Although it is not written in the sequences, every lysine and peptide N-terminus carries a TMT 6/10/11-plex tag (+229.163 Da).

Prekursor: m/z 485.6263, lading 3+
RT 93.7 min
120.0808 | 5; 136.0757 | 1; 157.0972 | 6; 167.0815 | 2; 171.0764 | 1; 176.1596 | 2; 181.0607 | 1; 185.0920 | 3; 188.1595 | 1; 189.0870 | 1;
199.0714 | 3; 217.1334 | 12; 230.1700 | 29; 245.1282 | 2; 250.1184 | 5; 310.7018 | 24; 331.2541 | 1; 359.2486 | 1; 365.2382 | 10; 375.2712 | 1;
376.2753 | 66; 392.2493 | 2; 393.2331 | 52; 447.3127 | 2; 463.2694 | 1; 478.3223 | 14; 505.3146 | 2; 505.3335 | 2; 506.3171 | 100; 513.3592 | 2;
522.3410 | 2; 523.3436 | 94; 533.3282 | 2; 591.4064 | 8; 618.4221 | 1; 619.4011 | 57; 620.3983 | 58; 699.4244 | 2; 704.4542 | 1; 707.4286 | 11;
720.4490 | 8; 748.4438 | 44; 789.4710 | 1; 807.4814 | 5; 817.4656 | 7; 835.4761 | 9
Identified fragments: 376.2753: y(1); 523.3436: y(2); 620.3983: y(3); 310.7018: y(3)^2+; 707.4286: y(4); 393.2331: b(1); 506.3171: b(2); 619.4011: b(3); 748.4438: b(4); 835.4761: b(5); 359.2486: y(1)-NH3; 505.3335: y(2)-H2O; 817.4656: b(5)-H2O; 365.2382: a(1); 478.3223: a(2); 591.4064: a(3); 720.4490: a(4); 807.4814: a(5); 157.0972: internal SP-CO; 167.0815: internal SP-H2O; 185.0920: internal SP; 217.1334: internal PF-CO; 245.1282: internal PF; 120.0808: immonium F; 136.0757: immonium Y; 230.1700: tag ion
Possible peptides: {"YLIESPFK": "confident"}
Formula: C65[13C]8H113N11[15N]2O17
Precursor error: -1.1 ppm
Matched intensity: 95%
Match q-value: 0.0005

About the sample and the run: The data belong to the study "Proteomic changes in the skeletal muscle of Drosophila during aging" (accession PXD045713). The sample was obtained from Drosophila melanogaster. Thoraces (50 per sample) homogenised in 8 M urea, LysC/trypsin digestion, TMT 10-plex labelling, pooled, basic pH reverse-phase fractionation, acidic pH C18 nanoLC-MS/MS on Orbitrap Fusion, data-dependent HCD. Conditions of this sample: run type: fraction series; strain: w1118; material: thorax (skeletal muscle), male; mixed conditions: age 1 week and 8 weeks; fraction: 8. Enzyme used for proteolysis: trypsin. Fragmentation: HCD; instrument: Orbitrap Fusion.